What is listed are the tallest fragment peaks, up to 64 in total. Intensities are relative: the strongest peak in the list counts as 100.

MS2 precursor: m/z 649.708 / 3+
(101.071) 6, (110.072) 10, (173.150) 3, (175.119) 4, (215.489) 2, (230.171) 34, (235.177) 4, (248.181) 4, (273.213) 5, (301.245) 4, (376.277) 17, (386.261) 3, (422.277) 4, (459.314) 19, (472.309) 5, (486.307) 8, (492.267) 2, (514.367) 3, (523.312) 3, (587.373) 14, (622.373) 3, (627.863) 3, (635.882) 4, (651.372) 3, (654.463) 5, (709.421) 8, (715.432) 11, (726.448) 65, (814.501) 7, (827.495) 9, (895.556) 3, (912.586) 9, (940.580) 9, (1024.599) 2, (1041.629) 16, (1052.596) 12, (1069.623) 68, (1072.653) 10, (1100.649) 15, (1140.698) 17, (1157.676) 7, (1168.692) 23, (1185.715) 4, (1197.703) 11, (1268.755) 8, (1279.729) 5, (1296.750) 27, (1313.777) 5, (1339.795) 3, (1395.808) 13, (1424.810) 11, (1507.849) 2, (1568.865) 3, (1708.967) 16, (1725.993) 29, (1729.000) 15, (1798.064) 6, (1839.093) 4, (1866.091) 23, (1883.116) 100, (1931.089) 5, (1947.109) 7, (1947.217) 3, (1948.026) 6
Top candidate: RK(+229.16)PDTIEVQQM(+15.99)K(+229.16)
Confidence in the match: firm
Modifications: a TMT 6/10/11-plex tag on K2, oxidation on M11 and a TMT 6/10/11-plex tag on K12 | Elemental formula: C78[13C]8H149N21[15N]2O25S | Share of listed intensity explained: 54% | Bond coverage: 9 of 11
Peak labels: immonium Q 101.071 | intact tag 230.171 | y1 376.277 | y2-CH4SO 459.314 | b2 514.367 | y2 523.312 | y3-CH4SO 587.373 | y3 651.372 | b4-NH3 709.421 | y4-CH4SO 715.432 | b4 726.448 | y5-CH4SO 814.501 | b5 827.495 | a6 912.586 | b6 940.580 | a7 1041.629 | b7-NH3 1052.596 | b7 1069.623 | a8 1140.698 | y8-CH4SO 1157.676 | b8 1168.692 | a9 1268.755 | b9-NH3 1279.729 | b9 1296.750 | b10 1424.810 | b11-CH4SO 1507.849 | parent 1947.109

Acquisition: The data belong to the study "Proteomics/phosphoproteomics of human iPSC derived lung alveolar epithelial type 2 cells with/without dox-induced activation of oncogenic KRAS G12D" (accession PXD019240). Sample: Homo sapiens. Sample details: strain: iPSC line with NKX2-1 GFP and SFTPC tdTomato reporters; material: iPSC-derived alveolar epithelial type 2 cells; genotype: doxycycline-inducible KRAS G12D in AAVS1; extract: whole proteome; tmt mix: doxycycline vs vehicle. Enzyme used for proteolysis: trypsin. What were the spectra measured on? Q Exactive HF-X. Fragment m/z values are singly charged equivalents where a charge could be assigned, and as recorded otherwise.